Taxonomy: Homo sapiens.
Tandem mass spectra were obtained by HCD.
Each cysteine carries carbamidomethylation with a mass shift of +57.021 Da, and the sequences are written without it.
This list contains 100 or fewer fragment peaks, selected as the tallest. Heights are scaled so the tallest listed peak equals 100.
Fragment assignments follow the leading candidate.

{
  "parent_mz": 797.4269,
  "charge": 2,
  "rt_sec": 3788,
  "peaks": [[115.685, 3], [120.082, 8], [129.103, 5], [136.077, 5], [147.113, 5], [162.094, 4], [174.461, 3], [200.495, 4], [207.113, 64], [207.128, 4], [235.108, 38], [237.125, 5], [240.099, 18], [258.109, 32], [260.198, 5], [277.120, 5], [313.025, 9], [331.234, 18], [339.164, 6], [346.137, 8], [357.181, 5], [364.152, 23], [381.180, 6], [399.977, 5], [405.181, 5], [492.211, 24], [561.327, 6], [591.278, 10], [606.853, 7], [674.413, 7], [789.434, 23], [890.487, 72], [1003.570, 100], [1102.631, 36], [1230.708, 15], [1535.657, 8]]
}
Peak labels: 147.11 is y(1), 260.20 is y(2), 331.23 is y(3), 561.33 is y(5), 674.41 is y(6), 789.43 is y(7), 890.49 is y(8), 1003.57 is y(9), 1102.63 is y(10), 1230.71 is y(11), 235.11 is b(2), 364.15 is b(3), 492.21 is b(4), 591.28 is b(5), 129.10 is y(1)-H2O, 606.85 is y(11)-H2O^2+, 346.14 is b(3)-H2O, 207.11 is a(2), 240.10 is int(EQ-H2O), 258.11 is int(EQ), 277.12 is int(FE), 339.16 is int(EQV-H2O), 357.18 is int(EQV), 405.18 is int(FEQ), 120.08 is imm. F
First choice: SFEQVLTDITEAIK, 0.99
PTMs: none